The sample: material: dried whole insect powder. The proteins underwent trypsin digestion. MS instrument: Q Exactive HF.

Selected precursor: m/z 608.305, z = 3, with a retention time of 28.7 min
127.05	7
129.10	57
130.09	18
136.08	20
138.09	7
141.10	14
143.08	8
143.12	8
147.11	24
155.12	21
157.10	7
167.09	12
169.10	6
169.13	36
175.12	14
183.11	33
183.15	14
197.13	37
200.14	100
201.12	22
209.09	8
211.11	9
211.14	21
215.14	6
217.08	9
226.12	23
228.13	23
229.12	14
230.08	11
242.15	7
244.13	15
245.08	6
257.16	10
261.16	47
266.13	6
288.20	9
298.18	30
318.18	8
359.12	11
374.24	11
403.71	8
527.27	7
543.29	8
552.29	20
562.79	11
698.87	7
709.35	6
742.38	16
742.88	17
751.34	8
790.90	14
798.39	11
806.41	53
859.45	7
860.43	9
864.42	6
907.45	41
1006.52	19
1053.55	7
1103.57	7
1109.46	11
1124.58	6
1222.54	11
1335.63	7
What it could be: {"NLNDEIAH(+57.02)QDELINK": "85%"}
Mods: carbamidomethylation on H8; Molecular formula: C76H123N23O29; Cleavages seen: 7 of 14; Residues the ladder does not order: N1-L2, N3-I6, Q9-L12
Assigned peaks: y1 at 147.11, y2 at 261.16, y3 at 374.24, y7 at 859.45, y8 at 1053.55, y8²⁺ at 527.27, y9 at 1124.58, y9²⁺ at 562.79, y13²⁺ at 798.39, b2 at 228.13, y1-H2O at 129.10, y1-NH3 at 130.09, y2-NH3 at 244.13, b2-NH3 at 211.11, a2 at 200.14, int. NDE at 359.12